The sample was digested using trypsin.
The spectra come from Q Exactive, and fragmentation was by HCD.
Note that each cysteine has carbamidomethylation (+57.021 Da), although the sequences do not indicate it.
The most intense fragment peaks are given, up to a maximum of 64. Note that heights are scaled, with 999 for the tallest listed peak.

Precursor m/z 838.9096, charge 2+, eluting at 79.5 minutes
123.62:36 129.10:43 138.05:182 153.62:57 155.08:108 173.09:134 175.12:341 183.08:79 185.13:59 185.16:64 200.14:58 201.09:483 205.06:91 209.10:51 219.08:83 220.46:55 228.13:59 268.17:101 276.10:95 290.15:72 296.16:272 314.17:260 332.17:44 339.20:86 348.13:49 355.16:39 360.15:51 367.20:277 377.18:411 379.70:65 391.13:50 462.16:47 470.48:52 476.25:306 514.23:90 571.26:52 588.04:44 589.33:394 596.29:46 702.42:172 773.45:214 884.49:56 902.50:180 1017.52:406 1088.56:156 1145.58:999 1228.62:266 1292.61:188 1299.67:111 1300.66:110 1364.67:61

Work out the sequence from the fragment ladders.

The precursor sits at m/z 838.9096 with charge 2+, so the neutral mass is 1675.805 Da.

From a start of water plus a proton (19.018), the y ions read from the C-terminal end:
y1 175.12: +156.10 = R
y2 290.15: +115.03 = D
y3 377.18: +87.03 = S
y4 476.25: +99.07 = V
y5 589.33: +113.08 = L/I
y6 702.42: +113.09 = L/I
y7 773.45: +71.03 = A
y8 902.50: +129.05 = E
y9 1017.52: +115.02 = D
y10 1088.56: +71.04 = A
y11 1145.58: +57.02 = G
y12 1292.61: +147.03 = M(+15.99)
Difference between MH+ and the last y ion: 384.20 = an unresolved gap

Starting from a proton (1.007), the b series reads from the N-terminus:
b2 201.09: +200.08 = a gap that could be A + E
b3 314.17: +113.08 = L/I
b ion 1300.66: +986.49 = an unresolved gap
The last b ion falls 358.14 short of MH+ minus water, which corresponds to an unresolved gap

b 314.17 plus y 1292.61 differs from the neutral mass plus two protons by 71.04 = A

Sequence with mass gaps: [gap 200.08]LAM(ox)GADEALLVSDR. L is written for L/I.

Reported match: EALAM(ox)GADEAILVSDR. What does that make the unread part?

EA accounts for the 200.08 gap (calc. 200.080).
Peptide mass: 1675.809 Da (calculated).

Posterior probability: 99%
Identified fragments:
173.09,a2
175.12,y1
183.08,b2-H2O
185.13,internal-AL
201.09,b2
205.06,internal-M(ox)G
219.08,internal-AM(ox)
276.10,internal-AM(ox)G
290.15,y2
296.16,b3-H2O
314.17,b3
332.17,internal-LAM(ox)
360.15,y3-NH3
367.20,b4-H2O
377.18,y3
391.13,internal-M(ox)GAD
476.25,y4
514.23,b5-H2O
571.26,b6-H2O
589.33,y5
702.42,y6
773.45,y7
884.49,y8-H2O
902.50,y8
1017.52,y9
1088.56,y10
1145.58,y11
1228.62,y12-CH4SO
1292.61,y12
1300.66,b13